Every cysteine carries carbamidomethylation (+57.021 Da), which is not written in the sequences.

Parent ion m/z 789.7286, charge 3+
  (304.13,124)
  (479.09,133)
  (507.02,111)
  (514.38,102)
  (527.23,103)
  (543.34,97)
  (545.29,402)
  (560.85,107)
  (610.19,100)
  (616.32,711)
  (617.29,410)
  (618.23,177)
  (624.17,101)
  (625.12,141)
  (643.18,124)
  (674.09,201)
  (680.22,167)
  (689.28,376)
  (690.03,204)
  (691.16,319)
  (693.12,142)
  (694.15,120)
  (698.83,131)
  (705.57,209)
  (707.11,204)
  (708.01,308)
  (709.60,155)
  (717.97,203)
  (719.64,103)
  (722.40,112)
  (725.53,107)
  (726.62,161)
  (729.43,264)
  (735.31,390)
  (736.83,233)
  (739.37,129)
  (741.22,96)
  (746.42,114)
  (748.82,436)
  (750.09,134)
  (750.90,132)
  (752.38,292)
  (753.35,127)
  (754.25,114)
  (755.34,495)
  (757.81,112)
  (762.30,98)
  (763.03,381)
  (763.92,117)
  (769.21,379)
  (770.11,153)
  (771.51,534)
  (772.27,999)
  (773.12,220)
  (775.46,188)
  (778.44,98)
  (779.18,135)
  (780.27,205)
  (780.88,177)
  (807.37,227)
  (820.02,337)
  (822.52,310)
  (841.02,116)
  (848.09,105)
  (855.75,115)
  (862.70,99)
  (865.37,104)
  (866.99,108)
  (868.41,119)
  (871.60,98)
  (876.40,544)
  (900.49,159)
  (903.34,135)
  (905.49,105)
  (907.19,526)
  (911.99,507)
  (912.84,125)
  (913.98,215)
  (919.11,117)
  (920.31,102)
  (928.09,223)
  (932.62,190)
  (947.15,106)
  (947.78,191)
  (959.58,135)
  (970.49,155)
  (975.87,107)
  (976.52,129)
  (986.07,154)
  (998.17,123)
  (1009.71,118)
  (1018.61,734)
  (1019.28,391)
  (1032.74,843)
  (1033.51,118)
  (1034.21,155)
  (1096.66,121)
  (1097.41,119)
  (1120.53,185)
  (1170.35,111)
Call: DSEPLFTEQTVYDLLAQLER 0.99
Mods: none
Molecular formula: C105H163N25O37
Mass error: -0.1 ppm
Bond coverage: 7 of 19
Precursor neutral mass: 2366.164 Da
Residues the ladder does not order: D1-E3, P4-F6, T7-V11, Y12-L14, Q17-L18, E19-R20
Assigned peaks:
mz,ion
545.29,y4+
616.32,y5+
729.43,y6+
1120.53,y9+
1018.61,y17++
689.28,b6+
820.02,b14++
876.40,b15++
911.99,b16++
1032.74,b18++
304.13,y2+ or a3+

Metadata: Digestion was done with trypsin. MS/MS fragmentation: CID. MS2 resolution: low (0.5 m/z tolerance).